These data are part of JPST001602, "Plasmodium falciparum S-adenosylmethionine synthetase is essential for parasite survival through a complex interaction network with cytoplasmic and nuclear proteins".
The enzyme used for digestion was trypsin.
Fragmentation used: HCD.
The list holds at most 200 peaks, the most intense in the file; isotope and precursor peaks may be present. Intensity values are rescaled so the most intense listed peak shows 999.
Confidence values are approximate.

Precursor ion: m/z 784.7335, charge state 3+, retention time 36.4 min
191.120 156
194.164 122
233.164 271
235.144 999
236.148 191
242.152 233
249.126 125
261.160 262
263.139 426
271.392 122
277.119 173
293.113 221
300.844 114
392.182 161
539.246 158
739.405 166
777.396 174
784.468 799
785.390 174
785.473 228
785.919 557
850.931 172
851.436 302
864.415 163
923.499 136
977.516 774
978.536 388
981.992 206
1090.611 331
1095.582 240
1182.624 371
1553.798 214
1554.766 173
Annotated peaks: y11 at 1090.611 | y15 at 1553.798 | y15++ at 777.396 | y16++ at 850.931 | b2 at 263.139 | b3 at 392.182 | b4 at 539.246 | a2 at 235.144 | int. FI-CO at 233.164 | int. EF-CO at 249.126 | int. FI at 261.160 | int. EF at 277.119 | int. YE at 293.113 | a2 isotope at 236.148 | y16++ isotope at 851.436
Best hit: VYEFIFGENYISSGGLEATKK [good, 90%]
Modified residues: none; Elemental formula: C109H162N24O34; Calculated mass: 2351.1685 Da; Mass error: +4.3 ppm; Explained intensity: 45%; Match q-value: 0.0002; Neutral mass: 2351.179 Da